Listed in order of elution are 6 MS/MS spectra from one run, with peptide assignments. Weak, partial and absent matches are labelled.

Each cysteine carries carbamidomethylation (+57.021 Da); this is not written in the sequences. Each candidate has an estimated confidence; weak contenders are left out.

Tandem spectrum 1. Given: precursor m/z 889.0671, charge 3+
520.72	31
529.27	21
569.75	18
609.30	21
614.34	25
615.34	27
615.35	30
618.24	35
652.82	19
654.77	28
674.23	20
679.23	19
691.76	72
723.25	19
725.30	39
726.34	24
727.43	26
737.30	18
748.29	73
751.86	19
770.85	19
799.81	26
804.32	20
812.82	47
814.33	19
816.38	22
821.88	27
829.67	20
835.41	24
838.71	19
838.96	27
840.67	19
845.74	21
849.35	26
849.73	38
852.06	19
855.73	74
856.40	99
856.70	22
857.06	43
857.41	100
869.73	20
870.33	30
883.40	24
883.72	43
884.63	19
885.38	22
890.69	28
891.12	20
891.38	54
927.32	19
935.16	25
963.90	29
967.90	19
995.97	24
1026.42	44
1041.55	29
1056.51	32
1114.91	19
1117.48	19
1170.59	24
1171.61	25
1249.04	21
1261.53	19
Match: T(+79.97)PEEMKHSQSM(+15.99)IEDAQLPLEQK, 0.80 / anything else, 0.20
Ion assignments:
520.72	31	n/a
529.27	21	n/a
569.75	18	n/a
609.30	21	n/a
614.34	25	y5
615.34	27	n/a
615.35	30	n/a
618.24	35	b10^2+
652.82	19	n/a
654.77	28	n/a
674.23	20	n/a
679.23	19	n/a
691.76	72	b11^2+
723.25	19	n/a
725.30	39	n/a
726.34	24	n/a
727.43	26	y6
737.30	18	n/a
748.29	73	b12^2+
751.86	19	n/a
770.85	19	n/a
799.81	26	n/a
804.32	20	b13-NH3^2+
812.82	47	b13^2+
814.33	19	n/a
816.38	22	n/a
821.88	27	n/a
829.67	20	n/a
835.41	24	n/a
838.71	19	n/a
838.96	27	n/a
840.67	19	n/a
845.74	21	n/a
849.35	26	n/a
849.73	38	n/a
852.06	19	n/a
855.73	74	n/a
856.40	99	precursor-H3PO4^3+
856.70	22	n/a
857.06	43	n/a
857.41	100	n/a
869.73	20	n/a
870.33	30	b14^2+
883.40	24	n/a
883.72	43	n/a
884.63	19	n/a
885.38	22	n/a
890.69	28	n/a
891.12	20	n/a
891.38	54	n/a
927.32	19	n/a
935.16	25	n/a
963.90	29	n/a
967.90	19	n/a
995.97	24	n/a
1026.42	44	b17^2+
1041.55	29	y9
1056.51	32	y18-NH3^2+
1114.91	19	n/a
1117.48	19	n/a
1170.59	24	y10
1171.61	25	n/a
1249.04	21	n/a
1261.53	19	n/a

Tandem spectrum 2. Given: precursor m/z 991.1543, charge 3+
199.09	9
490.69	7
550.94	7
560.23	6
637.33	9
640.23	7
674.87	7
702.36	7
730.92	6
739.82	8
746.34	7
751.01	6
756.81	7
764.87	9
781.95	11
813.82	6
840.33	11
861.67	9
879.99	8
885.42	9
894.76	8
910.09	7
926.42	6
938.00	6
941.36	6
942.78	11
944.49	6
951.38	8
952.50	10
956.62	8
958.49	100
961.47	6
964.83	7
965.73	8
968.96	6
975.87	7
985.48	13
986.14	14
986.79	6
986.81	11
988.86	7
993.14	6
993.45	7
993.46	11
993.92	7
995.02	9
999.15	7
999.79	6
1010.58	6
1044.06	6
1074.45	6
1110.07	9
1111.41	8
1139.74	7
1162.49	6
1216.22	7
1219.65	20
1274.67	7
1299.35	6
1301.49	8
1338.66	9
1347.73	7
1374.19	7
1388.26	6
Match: KS(+79.97)QESLTENPSETLKPATSISSISQTK, 0.55 / KSQES(+79.97)LTENPSETLKPATSISSISQTK, 0.30
The site of the modification is ambiguous.
Ion assignments for the first candidate:
199.09	9	n/a
490.69	7	n/a
550.94	7	n/a
560.23	6	n/a
637.33	9	n/a
640.23	7	b5
674.87	7	n/a
702.36	7	n/a
730.92	6	y14^2+
739.82	8	n/a
746.34	7	n/a
751.01	6	n/a
756.81	7	n/a
764.87	9	n/a
781.95	11	n/a
813.82	6	n/a
840.33	11	n/a
861.67	9	n/a
879.99	8	n/a
885.42	9	b8-H3PO4
894.76	8	n/a
910.09	7	n/a
926.42	6	n/a
938.00	6	y18^2+
941.36	6	n/a
942.78	11	n/a
944.49	6	n/a
951.38	8	n/a
952.50	10	n/a
956.62	8	n/a
958.49	100	precursor-H3PO4^3+
961.47	6	n/a
964.83	7	n/a
965.73	8	n/a
968.96	6	n/a
975.87	7	n/a
985.48	13	precursor-NH3^3+
986.14	14	n/a
986.79	6	n/a
986.81	11	n/a
988.86	7	n/a
993.14	6	n/a
993.45	7	n/a
993.46	11	n/a
993.92	7	n/a
995.02	9	y19^2+
999.15	7	n/a
999.79	6	n/a
1010.58	6	n/a
1044.06	6	n/a
1074.45	6	n/a
1110.07	9	y21^2+
1111.41	8	n/a
1139.74	7	n/a
1162.49	6	n/a
1216.22	7	n/a
1219.65	20	y12
1274.67	7	y24^2+
1299.35	6	n/a
1301.49	8	n/a
1338.66	9	y25^2+
1347.73	7	y13
1374.19	7	n/a
1388.26	6	n/a

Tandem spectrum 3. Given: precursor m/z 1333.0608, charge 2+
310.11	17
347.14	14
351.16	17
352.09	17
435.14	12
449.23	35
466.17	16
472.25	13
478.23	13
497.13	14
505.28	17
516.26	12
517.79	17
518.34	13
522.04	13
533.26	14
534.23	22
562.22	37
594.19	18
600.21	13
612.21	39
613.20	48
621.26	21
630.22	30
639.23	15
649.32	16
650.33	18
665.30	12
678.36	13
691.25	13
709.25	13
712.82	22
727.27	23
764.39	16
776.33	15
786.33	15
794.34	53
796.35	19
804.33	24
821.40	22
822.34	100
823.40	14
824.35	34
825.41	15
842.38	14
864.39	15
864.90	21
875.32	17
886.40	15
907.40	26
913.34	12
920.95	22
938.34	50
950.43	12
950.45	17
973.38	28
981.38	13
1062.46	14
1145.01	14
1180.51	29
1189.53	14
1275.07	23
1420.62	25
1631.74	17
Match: ECSPSS(+79.97)PLPPLPEDEEGSEVTNSK, 0.55 / ECS(+79.97)PSSPLPPLPEDEEGSEVTNSK, 0.15 / ECSPS(+79.97)SPLPPLPEDEEGSEVTNSK, 0.15
The site of the modification is ambiguous.
Ion assignments for the first candidate:
310.11	17	n/a
347.14	14	n/a
351.16	17	n/a
352.09	17	internal PSS(+79.97)
435.14	12	n/a
449.23	35	y4
466.17	16	n/a
472.25	13	n/a
478.23	13	n/a
497.13	14	n/a
505.28	17	n/a
516.26	12	n/a
517.79	17	n/a
518.34	13	internal PLPPL
522.04	13	n/a
533.26	14	n/a
534.23	22	n/a
562.22	37	n/a
594.19	18	n/a
600.21	13	internal PEDEE
612.21	39	n/a
613.20	48	n/a
621.26	21	n/a
630.22	30	b6-H3PO4
639.23	15	n/a
649.32	16	internal PPLPED
650.33	18	n/a
665.30	12	n/a
678.36	13	n/a
691.25	13	n/a
709.25	13	n/a
712.82	22	n/a
727.27	23	b7-H3PO4
764.39	16	y7
776.33	15	n/a
786.33	15	n/a
794.34	53	n/a
796.35	19	n/a
804.33	24	n/a
821.40	22	y8
822.34	100	n/a
823.40	14	n/a
824.35	34	n/a
825.41	15	n/a
842.38	14	n/a
864.39	15	y16^2+
864.90	21	y16^2+ 13C
875.32	17	n/a
886.40	15	n/a
907.40	26	n/a
913.34	12	n/a
920.95	22	y17^2+
938.34	50	b8
950.43	12	n/a
950.45	17	y9
973.38	28	n/a
981.38	13	n/a
1062.46	14	y10-NH3
1145.01	14	y21^2+
1180.51	29	n/a
1189.53	14	n/a
1275.07	23	n/a
1420.62	25	y13
1631.74	17	n/a

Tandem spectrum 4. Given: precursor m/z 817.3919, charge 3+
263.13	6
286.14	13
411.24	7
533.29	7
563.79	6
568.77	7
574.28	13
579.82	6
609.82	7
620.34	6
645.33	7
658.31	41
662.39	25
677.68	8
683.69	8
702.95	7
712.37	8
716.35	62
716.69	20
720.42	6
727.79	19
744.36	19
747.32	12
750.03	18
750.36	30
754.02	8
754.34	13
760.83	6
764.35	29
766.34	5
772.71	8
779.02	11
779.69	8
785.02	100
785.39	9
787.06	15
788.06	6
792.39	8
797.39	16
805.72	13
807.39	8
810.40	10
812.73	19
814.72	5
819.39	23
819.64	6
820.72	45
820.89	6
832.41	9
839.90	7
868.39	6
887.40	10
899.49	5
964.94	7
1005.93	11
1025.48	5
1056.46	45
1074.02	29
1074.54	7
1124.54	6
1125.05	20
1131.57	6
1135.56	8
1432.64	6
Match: TTTPPPSQIPDPPFSS(+79.97)PITPHR, 0.70 / TTTPPPSQIPDPPFSSPIT(+79.97)PHR, 0.10 / TTTPPPSQIPDPPFS(+79.97)SPITPHR, 0.10
The site of the modification is ambiguous.
Ion assignments for the first candidate:
263.13	6	n/a
286.14	13	b3-H2O
411.24	7	n/a
533.29	7	n/a
563.79	6	n/a
568.77	7	n/a
574.28	13	n/a
579.82	6	n/a
609.82	7	n/a
620.34	6	n/a
645.33	7	n/a
658.31	41	y11^2+
662.39	25	n/a
677.68	8	n/a
683.69	8	n/a
702.95	7	n/a
712.37	8	n/a
716.35	62	y19^3+
716.69	20	n/a
720.42	6	y6
727.79	19	n/a
744.36	19	n/a
747.32	12	n/a
750.03	18	y20^3+
750.36	30	y20^3+ 13C
754.02	8	n/a
754.34	13	n/a
760.83	6	n/a
764.35	29	y13^2+
766.34	5	n/a
772.71	8	n/a
779.02	11	n/a
779.69	8	n/a
785.02	100	n/a
785.39	9	n/a
787.06	15	n/a
788.06	6	n/a
792.39	8	b8-H2O
797.39	16	n/a
805.72	13	n/a
807.39	8	n/a
810.40	10	b8
812.73	19	n/a
814.72	5	n/a
819.39	23	n/a
819.64	6	n/a
820.72	45	n/a
820.89	6	y14^2+
832.41	9	n/a
839.90	7	n/a
868.39	6	n/a
887.40	10	n/a
899.49	5	n/a
964.94	7	n/a
1005.93	11	n/a
1025.48	5	y18^2+
1056.46	45	n/a
1074.02	29	y19^2+
1074.54	7	n/a
1124.54	6	y20^2+
1125.05	20	n/a
1131.57	6	n/a
1135.56	8	b11
1432.64	6	n/a

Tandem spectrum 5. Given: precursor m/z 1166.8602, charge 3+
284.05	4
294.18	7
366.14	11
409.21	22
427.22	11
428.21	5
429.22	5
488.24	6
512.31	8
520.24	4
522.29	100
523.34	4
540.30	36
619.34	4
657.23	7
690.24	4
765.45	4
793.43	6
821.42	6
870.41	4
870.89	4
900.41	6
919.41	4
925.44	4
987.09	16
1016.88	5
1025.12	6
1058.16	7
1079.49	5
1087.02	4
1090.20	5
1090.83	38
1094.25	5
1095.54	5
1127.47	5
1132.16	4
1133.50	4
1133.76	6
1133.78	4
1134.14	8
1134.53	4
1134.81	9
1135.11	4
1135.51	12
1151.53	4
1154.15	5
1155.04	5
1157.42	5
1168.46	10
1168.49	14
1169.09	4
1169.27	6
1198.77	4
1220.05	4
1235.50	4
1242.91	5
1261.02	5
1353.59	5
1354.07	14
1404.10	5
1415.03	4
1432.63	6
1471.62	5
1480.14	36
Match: DLPTIPGVTSPSSDEPPMEASQS(+79.97)HLRNSPEDK, 0.15 / DLPTIPGVTSPSSDEPPMEAS(+79.97)QSHLRNSPEDK, 0.15 / DLPTIPGVTS(+79.97)PSSDEPPMEASQSHLRNSPEDK, 0.10 / DLPTIPGVTSPSSDEPPMEASQSHLRNS(+79.97)PEDK, 0.10 / anything else, 0.50
The site of the modification is ambiguous.
Ion assignments for the first candidate:
284.05	4	n/a
294.18	7	n/a
366.14	11	n/a
409.21	22	b4-H2O
427.22	11	b4
428.21	5	n/a
429.22	5	n/a
488.24	6	y4
512.31	8	a5
520.24	4	n/a
522.29	100	b5-H2O
523.34	4	n/a
540.30	36	b5
619.34	4	b6-H2O
657.23	7	n/a
690.24	4	n/a
765.45	4	a8
793.43	6	b8
821.42	6	n/a
870.41	4	n/a
870.89	4	n/a
900.41	6	n/a
919.41	4	n/a
925.44	4	n/a
987.09	16	n/a
1016.88	5	n/a
1025.12	6	n/a
1058.16	7	n/a
1079.49	5	n/a
1087.02	4	n/a
1090.20	5	n/a
1090.83	38	y30^3+
1094.25	5	n/a
1095.54	5	y9
1127.47	5	n/a
1132.16	4	n/a
1133.50	4	n/a
1133.76	6	n/a
1133.78	4	n/a
1134.14	8	n/a
1134.53	4	n/a
1134.81	9	n/a
1135.11	4	n/a
1135.51	12	n/a
1151.53	4	n/a
1154.15	5	n/a
1155.04	5	n/a
1157.42	5	n/a
1168.46	10	n/a
1168.49	14	n/a
1169.09	4	n/a
1169.27	6	n/a
1198.77	4	n/a
1220.05	4	n/a
1235.50	4	n/a
1242.91	5	n/a
1261.02	5	n/a
1353.59	5	y24^2+
1354.07	14	n/a
1404.10	5	n/a
1415.03	4	n/a
1432.63	6	n/a
1471.62	5	y27-NH3^2+
1480.14	36	y27^2+

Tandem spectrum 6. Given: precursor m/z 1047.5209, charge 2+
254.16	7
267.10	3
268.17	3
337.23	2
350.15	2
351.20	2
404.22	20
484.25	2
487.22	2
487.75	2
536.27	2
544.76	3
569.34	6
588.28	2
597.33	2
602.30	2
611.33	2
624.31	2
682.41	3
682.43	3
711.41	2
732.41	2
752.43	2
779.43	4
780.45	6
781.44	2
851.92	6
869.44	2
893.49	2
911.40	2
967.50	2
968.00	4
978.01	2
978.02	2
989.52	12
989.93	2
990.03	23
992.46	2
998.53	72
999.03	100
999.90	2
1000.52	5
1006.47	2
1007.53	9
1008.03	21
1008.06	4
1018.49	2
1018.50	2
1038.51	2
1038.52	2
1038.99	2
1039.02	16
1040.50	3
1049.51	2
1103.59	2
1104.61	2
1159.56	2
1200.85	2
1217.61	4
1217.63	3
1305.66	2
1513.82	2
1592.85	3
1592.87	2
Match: RPTELLS(+79.97)NPQFIVDGATR, 0.90
Formula: C88H145N26O31P
Calculated monoisotopic mass: 2093.0307 Da
Intensity explained: 60%
Bond coverage: 7 of 17
Ion assignments:
254.16	7	b2
267.10	3	n/a
268.17	3	n/a
337.23	2	n/a
350.15	2	n/a
351.20	2	n/a
404.22	20	y4
484.25	2	b4
487.22	2	n/a
487.75	2	n/a
536.27	2	n/a
544.76	3	b9^2+
569.34	6	a5
588.28	2	n/a
597.33	2	b5
602.30	2	n/a
611.33	2	n/a
624.31	2	n/a
682.41	3	n/a
682.43	3	n/a
711.41	2	n/a
732.41	2	n/a
752.43	2	n/a
779.43	4	b7-H3PO4
780.45	6	n/a
781.44	2	n/a
851.92	6	n/a
869.44	2	n/a
893.49	2	b8-H3PO4
911.40	2	n/a
967.50	2	n/a
968.00	4	n/a
978.01	2	n/a
978.02	2	n/a
989.52	12	y9-NH3
989.93	2	n/a
990.03	23	n/a
992.46	2	n/a
998.53	72	precursor-H3PO4^2+
999.03	100	precursor-H3PO4^2+ 13C
999.90	2	n/a
1000.52	5	n/a
1006.47	2	n/a
1007.53	9	n/a
1008.03	21	n/a
1008.06	4	n/a
1018.49	2	n/a
1018.50	2	n/a
1038.51	2	n/a
1038.52	2	precursor-H2O^2+
1038.99	2	n/a
1039.02	16	precursor-NH3^2+
1040.50	3	n/a
1049.51	2	n/a
1103.59	2	y10
1104.61	2	n/a
1159.56	2	n/a
1200.85	2	n/a
1217.61	4	n/a
1217.63	3	y11
1305.66	2	n/a
1513.82	2	n/a
1592.85	3	b14-H3PO4
1592.87	2	n/a

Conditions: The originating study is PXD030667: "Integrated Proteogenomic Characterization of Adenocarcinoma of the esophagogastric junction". Species: Homo sapiens. Proteolysis: trypsin. Instrument | autoflex.